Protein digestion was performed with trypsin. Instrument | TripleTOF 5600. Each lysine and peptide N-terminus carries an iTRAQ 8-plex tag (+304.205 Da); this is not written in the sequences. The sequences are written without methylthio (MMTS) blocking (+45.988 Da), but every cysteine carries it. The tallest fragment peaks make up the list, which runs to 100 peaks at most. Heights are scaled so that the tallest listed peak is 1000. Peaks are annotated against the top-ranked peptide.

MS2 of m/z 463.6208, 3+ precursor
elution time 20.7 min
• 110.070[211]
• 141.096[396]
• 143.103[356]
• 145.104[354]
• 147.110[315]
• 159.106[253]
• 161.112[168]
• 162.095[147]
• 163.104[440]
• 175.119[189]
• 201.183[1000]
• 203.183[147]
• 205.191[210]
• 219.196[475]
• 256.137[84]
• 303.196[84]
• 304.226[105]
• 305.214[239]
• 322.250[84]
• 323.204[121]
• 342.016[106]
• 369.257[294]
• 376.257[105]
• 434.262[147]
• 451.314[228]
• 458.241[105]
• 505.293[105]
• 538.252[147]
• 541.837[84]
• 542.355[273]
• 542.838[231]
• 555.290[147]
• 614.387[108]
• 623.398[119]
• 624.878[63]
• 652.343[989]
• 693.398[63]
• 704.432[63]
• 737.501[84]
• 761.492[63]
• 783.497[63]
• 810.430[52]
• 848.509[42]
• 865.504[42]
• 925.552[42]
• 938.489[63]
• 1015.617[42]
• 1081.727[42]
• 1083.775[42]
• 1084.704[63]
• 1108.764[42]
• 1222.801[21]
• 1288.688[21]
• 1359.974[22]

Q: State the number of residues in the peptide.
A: A total of 7 residues.

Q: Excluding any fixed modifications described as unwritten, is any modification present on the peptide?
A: None to report.

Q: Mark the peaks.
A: 175.119 (y1) | 305.214 (intact tag) | 369.257 (b1 2+) | 458.241 (y4) | 538.252 (y5-NH3) | 555.290 (y5) | 652.343 (y6) | 737.501 (b1)

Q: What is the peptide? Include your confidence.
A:
* KPPPGER: 95%

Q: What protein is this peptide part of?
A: Serine/arginine repetitive matrix protein 2 (SRRM2, Q9UQ35), residues 2667 to 2673.

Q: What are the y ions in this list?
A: y1, y4, y5 and y6.

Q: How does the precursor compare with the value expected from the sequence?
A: Calculated m/z 463.6205 implies an error of +0.6 ppm.

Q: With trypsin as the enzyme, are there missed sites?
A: The peptide contains none.